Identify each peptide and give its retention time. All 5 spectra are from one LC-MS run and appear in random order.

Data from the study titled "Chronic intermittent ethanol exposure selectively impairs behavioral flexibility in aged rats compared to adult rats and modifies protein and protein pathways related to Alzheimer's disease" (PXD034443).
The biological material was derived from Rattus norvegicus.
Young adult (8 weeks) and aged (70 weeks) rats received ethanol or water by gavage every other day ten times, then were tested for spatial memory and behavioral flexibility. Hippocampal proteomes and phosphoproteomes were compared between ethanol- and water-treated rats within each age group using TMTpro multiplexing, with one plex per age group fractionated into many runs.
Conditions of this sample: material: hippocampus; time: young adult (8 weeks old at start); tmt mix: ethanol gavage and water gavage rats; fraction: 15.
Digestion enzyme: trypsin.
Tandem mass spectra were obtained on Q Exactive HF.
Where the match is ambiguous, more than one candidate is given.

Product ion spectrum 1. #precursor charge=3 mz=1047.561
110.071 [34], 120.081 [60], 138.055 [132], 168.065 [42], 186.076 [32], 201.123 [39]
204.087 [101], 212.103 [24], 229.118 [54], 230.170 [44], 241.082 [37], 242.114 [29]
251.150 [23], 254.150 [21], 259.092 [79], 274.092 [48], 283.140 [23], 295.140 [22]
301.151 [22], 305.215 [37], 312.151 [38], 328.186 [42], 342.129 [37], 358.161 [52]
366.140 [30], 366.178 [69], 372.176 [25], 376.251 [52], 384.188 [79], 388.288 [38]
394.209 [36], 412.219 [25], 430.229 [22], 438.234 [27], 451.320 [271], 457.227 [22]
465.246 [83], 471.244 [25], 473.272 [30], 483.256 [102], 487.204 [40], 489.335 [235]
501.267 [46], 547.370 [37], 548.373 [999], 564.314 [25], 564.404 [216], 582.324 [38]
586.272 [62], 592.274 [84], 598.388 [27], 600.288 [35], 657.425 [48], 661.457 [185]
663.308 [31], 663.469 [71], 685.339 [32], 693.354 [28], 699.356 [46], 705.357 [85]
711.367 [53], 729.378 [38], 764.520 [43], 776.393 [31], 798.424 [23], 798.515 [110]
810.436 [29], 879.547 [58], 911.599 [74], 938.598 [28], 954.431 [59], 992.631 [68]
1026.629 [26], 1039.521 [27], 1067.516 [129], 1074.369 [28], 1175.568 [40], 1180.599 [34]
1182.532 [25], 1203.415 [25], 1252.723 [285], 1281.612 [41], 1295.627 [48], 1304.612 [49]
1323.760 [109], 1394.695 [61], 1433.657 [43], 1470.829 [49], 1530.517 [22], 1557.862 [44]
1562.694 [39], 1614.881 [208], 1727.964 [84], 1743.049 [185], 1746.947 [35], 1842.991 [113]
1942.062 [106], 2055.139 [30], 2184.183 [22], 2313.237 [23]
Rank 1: AAGTTVVEVEEIVDIGSFAPEDIHIPK(+304.21)
How sure: 99%
Fragment assignments: 451.320 = y1+; 548.373 = y2+; 661.457 = y3+; 798.515 = y4+; 911.599 = y5+; 1026.629 = y6+; 1252.723 = y8+; 1323.760 = y9+; 1470.829 = y10+; 1557.862 = y11+; 1614.881 = y12+; 1727.964 = y13+; 1842.991 = y14+; 1942.062 = y15+; 2055.139 = y16+; 2184.183 = y17+; 2313.237 = y18+; 301.151 = b4+; 501.267 = b6+; 729.378 = b8+; 283.140 = b4-H2O+; 384.188 = b5-H2O+; 483.256 = b6-H2O+; 582.324 = b7-H2O+; 711.367 = b8-H2O+; 810.436 = b9-H2O+; 473.272 = a6+; 201.123 = internal TV; 229.118 = internal VE; 241.082 = internal EE-H2O; 251.150 = internal IH; 259.092 = internal EE; 328.186 = internal VVE; 342.129 = internal PED; 358.161 = internal EVE; 366.178 = internal DIH; 372.176 = internal EEI; 457.227 = internal VEVE; 471.244 = internal VEEI; 487.204 = internal EVEE; 592.274 = internal PEDIH; 705.357 = internal PEDIHI; 110.071 = imm H; 120.081 = imm F; 305.215 = whole tag
RT (min): 97.8

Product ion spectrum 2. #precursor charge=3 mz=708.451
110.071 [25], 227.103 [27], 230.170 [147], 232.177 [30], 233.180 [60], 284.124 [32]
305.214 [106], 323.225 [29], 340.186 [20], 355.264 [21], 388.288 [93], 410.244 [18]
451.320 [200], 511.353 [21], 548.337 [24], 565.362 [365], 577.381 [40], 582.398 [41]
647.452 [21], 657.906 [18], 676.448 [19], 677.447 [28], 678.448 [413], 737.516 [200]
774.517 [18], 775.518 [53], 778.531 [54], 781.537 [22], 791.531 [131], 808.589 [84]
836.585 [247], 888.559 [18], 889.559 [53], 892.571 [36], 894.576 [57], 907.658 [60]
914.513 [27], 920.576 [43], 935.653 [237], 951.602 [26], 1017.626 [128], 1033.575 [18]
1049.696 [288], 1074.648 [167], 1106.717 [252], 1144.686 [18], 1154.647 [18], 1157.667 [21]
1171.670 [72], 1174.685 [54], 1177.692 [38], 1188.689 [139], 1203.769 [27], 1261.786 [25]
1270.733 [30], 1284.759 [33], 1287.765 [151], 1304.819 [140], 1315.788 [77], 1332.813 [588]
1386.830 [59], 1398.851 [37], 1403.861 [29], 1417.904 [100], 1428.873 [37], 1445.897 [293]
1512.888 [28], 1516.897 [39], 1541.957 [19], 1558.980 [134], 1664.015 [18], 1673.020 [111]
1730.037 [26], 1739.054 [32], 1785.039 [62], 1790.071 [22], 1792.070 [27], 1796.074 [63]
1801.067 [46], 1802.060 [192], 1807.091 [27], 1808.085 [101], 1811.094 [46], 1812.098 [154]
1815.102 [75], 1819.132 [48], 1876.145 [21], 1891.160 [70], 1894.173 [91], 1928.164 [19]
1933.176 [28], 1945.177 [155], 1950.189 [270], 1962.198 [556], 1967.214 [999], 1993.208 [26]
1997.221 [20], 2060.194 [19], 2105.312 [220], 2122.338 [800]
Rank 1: (+304.21)-K(+304.21)VVNGPEILNK(+304.21)
How sure: 99%
Fragment assignments: 451.320 = y1+; 565.362 = y2+; 678.448 = y3+; 791.531 = y4+; 920.576 = y5+; 1017.626 = y6+; 1074.648 = y7+; 1188.689 = y8+; 1287.765 = y9+; 1386.830 = y10+; 737.516 = b1+; 836.585 = b2+; 935.653 = b3+; 1049.696 = b4+; 1106.717 = b5+; 1203.769 = b6+; 1332.813 = b7+; 1445.897 = b8+; 1558.980 = b9+; 1673.020 = b10+; 548.337 = y2-NH3+; 1171.670 = y8-NH3+; 1270.733 = y9-NH3+; 1315.788 = b7-NH3+; 657.906 = b7-H2O++; 1428.873 = b8-NH3+; 1541.957 = b9-NH3+; 808.589 = a2+; 907.658 = a3+; 1304.819 = a7+; 1417.904 = a8+; 227.103 = internal PE; 284.124 = internal GPE; 340.186 = internal PEI; 305.214 = whole tag
RT (min): 56.5

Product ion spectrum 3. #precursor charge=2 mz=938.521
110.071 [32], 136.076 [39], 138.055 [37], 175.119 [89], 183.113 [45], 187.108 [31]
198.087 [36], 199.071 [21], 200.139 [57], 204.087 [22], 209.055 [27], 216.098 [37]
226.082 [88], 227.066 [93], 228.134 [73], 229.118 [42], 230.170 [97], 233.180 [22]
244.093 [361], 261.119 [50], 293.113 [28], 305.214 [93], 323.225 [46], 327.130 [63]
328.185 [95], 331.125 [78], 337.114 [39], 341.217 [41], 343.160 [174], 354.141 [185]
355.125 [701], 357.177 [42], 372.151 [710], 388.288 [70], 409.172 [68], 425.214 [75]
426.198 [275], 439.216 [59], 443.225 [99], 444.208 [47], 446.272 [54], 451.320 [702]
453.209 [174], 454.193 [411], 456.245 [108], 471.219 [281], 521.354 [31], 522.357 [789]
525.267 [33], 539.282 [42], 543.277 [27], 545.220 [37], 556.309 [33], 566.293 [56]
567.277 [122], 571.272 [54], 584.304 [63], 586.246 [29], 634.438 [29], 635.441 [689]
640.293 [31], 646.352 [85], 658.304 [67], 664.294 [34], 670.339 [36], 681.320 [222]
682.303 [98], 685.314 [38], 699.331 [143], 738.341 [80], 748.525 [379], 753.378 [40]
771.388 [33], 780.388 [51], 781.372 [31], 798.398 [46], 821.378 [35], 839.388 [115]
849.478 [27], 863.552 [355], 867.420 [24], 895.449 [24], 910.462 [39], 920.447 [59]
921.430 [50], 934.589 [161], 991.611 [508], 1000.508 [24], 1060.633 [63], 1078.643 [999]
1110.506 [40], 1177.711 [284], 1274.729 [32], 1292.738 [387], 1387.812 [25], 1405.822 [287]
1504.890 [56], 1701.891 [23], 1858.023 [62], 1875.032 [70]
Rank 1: QDQVLDVSGADILAK(+304.21)
How sure: 99%
Fragment assignments: 451.320 = y1+; 522.357 = y2+; 635.441 = y3+; 748.525 = y4+; 863.552 = y5+; 934.589 = y6+; 991.611 = y7+; 1078.643 = y8+; 1177.711 = y9+; 1292.738 = y10+; 1405.822 = y11+; 1504.890 = y12+; 244.093 = b2+; 372.151 = b3+; 471.219 = b4+; 584.304 = b5+; 699.331 = b6+; 798.398 = b7+; 1060.633 = y8-H2O+; 1274.729 = y10-H2O+; 1387.812 = y11-H2O+; 226.082 = b2-H2O+; 227.066 = b2-NH3+; 354.141 = b3-H2O+; 355.125 = b3-NH3+; 453.209 = b4-H2O+; 454.193 = b4-NH3+; 566.293 = b5-H2O+; 567.277 = b5-NH3+; 681.320 = b6-H2O+; 682.303 = b6-NH3+; 780.388 = b7-H2O+; 781.372 = b7-NH3+; 867.420 = b8-H2O+; 1110.506 = b11-H2O+; 216.098 = a2+; 443.225 = a4+; 556.309 = a5+; 187.108 = internal VS; 200.139 = internal QV-CO; 228.134 = internal QV; 229.118 = internal LD; 328.185 = internal VLD; 331.125 = internal SGAD; 341.217 = internal QVL; 343.160 = internal DQV; 357.177 = internal GADI; 456.245 = internal DQVL; 305.214 = whole tag
RT (min): 78.4

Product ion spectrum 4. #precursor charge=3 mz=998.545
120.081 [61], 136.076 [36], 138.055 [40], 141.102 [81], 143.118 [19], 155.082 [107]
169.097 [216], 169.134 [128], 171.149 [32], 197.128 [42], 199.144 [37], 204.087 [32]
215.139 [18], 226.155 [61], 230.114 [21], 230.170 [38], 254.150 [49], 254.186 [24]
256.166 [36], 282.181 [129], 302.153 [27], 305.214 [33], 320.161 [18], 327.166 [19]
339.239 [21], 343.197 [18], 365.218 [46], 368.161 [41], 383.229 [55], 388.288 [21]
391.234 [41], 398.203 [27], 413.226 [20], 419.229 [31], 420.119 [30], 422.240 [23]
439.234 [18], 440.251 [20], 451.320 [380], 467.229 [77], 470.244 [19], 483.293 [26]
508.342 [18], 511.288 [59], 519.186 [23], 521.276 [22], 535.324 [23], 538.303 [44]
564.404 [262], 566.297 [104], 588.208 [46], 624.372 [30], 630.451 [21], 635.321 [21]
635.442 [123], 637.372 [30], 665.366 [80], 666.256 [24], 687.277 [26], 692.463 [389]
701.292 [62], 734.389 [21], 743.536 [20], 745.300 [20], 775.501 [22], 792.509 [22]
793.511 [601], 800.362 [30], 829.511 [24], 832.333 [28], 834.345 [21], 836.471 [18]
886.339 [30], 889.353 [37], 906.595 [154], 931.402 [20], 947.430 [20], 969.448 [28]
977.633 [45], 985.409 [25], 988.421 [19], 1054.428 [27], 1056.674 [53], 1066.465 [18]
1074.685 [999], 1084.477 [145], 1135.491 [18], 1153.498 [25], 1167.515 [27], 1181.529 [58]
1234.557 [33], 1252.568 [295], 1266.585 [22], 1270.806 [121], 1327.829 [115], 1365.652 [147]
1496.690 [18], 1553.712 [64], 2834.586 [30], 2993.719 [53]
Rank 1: VVGYFVSGC(+57.02)DPAIMGIGPVPAITGALK(+304.21)
How sure: 99%
Fragment assignments: 451.320 = y1+; 564.404 = y2+; 635.442 = y3+; 692.463 = y4+; 793.511 = y5+; 906.595 = y6+; 977.633 = y7+; 1074.685 = y8+; 1270.806 = y10+; 1327.829 = y11+; 199.144 = b2+; 256.166 = b3+; 419.229 = b4+; 566.297 = b5+; 665.366 = b6+; 969.448 = b9+; 1084.477 = b10+; 1181.529 = b11+; 1252.568 = b12+; 1365.652 = b13+; 1496.690 = b14+; 1553.712 = b15+; 775.501 = y5-H2O+; 1056.674 = y8-H2O+; 734.389 = b7-H2O+; 1066.465 = b10-H2O+; 1234.557 = b12-H2O+; 171.149 = a2+; 391.234 = a4+; 538.303 = a5+; 637.372 = a6+; 141.102 = internal PA-CO; 155.082 = internal GP; 169.097 = internal PA; 169.134 = internal PV-CO; 197.128 = internal PV; 215.139 = internal IT; 230.114 = internal TGA; 254.150 = internal GPV; 282.181 = internal PAI; 302.153 = internal IMG; 320.161 = internal VGY; 343.197 = internal AITG; 365.218 = internal PVPA; 368.161 = internal GYF; 383.229 = internal PAIT; 420.119 = internal SGC(+57.02)D; 440.251 = internal PAITG; 467.229 = internal VGYF; 470.244 = internal PAIMG; 511.288 = internal PAITGA; 120.081 = imm F; 136.076 = imm Y; 305.214 = whole tag
RT (min): 101.0

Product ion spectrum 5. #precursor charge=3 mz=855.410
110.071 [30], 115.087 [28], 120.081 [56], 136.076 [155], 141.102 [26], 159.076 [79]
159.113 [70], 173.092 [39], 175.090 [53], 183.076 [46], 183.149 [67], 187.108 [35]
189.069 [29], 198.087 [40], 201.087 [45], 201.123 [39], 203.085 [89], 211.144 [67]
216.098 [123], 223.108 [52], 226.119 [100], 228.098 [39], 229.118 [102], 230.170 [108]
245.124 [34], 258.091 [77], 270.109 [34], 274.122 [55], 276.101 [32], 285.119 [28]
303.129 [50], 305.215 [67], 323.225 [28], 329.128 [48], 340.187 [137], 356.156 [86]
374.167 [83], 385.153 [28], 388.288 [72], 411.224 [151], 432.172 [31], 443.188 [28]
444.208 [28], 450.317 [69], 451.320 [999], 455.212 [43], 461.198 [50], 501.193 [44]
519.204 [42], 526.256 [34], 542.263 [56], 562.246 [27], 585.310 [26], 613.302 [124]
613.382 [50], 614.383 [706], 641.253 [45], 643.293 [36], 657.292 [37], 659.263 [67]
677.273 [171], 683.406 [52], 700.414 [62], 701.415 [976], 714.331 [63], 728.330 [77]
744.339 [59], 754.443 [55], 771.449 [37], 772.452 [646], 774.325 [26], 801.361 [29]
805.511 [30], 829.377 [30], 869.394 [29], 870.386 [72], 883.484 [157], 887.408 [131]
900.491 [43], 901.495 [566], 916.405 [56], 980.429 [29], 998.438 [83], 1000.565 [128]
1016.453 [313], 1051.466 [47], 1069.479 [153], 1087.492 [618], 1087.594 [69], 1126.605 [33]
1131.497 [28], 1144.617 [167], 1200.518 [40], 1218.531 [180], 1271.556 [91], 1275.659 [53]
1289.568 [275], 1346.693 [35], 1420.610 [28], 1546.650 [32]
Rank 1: ASSQSTDPLEAMAMGSVEASYK(+304.21)
How sure: 99%
Fragment assignments: 451.320 = y1+; 614.383 = y2+; 701.415 = y3+; 772.452 = y4+; 901.495 = y5+; 1000.565 = y6+; 1087.594 = y7+; 1144.617 = y8+; 1275.659 = y9+; 1346.693 = y10+; 159.076 = b2+; 374.167 = b4+; 461.198 = b5+; 562.246 = b6+; 677.273 = b7+; 774.325 = b8+; 887.408 = b9+; 1016.453 = b10+; 1087.492 = b11+; 1218.531 = b12+; 1289.568 = b13+; 1420.610 = b14+; 683.406 = y3-H2O+; 754.443 = y4-H2O+; 883.484 = y5-H2O+; 1126.605 = y8-H2O+; 228.098 = b3-H2O+; 356.156 = b4-H2O+; 443.188 = b5-H2O+; 659.263 = b7-H2O+; 869.394 = b9-H2O+; 870.386 = b9-NH3+; 998.438 = b10-H2O+; 1069.479 = b11-H2O+; 1200.518 = b12-H2O+; 1271.556 = b13-H2O+; 1546.650 = b16-H2O+; 159.113 = internal SV-CO; 173.092 = internal EA-CO; 175.090 = internal AM-CO; 183.076 = internal EA-H2O; 183.149 = internal PL-CO; 187.108 = internal SV; 189.069 = internal MG; 198.087 = internal SQ-H2O; 201.087 = internal EA; 201.123 = internal VE-CO; 203.085 = internal AM; 211.144 = internal PL; 216.098 = internal SQ; 229.118 = internal VE; 258.091 = internal MGS-H2O; 274.122 = internal AMA; 276.101 = internal MGS; 285.119 = internal SSQ-H2O; 303.129 = internal SSQ; 340.187 = internal PLE; 411.224 = internal PLEA; 432.172 = internal QSTD; 455.212 = internal DPLE; 542.263 = internal PLEAM; 613.302 = internal PLEAMA; 136.076 = imm Y; 305.215 = whole tag
RT (min): 83.2